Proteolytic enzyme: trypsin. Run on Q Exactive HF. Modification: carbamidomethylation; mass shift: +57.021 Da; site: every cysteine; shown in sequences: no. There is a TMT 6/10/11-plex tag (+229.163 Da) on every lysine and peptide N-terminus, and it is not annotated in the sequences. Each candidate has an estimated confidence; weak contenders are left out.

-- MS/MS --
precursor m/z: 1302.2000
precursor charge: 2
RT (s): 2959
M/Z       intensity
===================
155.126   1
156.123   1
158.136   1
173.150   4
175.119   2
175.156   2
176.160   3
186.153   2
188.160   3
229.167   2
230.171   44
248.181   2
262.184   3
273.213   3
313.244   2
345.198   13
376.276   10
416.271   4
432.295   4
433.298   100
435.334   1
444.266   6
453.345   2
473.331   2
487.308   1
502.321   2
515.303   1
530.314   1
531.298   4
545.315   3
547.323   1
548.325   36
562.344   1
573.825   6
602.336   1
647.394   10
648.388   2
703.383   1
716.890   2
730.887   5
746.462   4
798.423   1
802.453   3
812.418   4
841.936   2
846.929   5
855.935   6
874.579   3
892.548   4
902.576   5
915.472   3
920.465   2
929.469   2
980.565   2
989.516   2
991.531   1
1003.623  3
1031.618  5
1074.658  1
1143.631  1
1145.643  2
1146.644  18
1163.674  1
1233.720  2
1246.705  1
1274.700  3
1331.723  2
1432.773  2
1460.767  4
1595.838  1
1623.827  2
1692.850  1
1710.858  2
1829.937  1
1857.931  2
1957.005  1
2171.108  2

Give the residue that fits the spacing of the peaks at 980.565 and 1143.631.
The interval measures 163.066 and matches tyrosine (Y), residue mass 163.063.

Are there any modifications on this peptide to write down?
None to report.

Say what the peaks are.
ion	m/z
cleaved tag	230.17
b1	345.20
y1	376.28
a2	416.27
y2	433.30
b2	444.27
internal-KE	487.31
y3-H2O	530.31
y3-NH3	531.30
b3	545.32
y3	548.33
internal-KED	602.34
y4	647.39
internal-TKED	703.38
b9^2	730.89
y5	746.46
b10^2	812.42
b11-H2O^2	846.93
b11^2	855.94
a4	874.58
b4	902.58
b12-H2O^2	920.47
b12^2	929.47
y7	980.57
a5	1003.62
b5	1031.62
y8	1143.63
b6	1146.64
a7	1246.71
b7	1274.70
b8	1331.72
a9	1432.77
b9	1460.77
a10	1595.84
b10	1623.83
b11-H2O	1692.85
b11	1710.86
a12	1829.94
b12	1857.93
b13	1957.01
b15	2171.11

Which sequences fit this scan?
DVTKEDQGEYSFVVDGK 0.99

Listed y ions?
y1, y2, y3, y4, y5, y7 and y8.

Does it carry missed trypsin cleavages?
The sequence shows 1: after K4.

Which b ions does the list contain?
b1, b2, b3, b4, b5, b6, b7, b8, b9, b10, b11, b12, b13 and b15.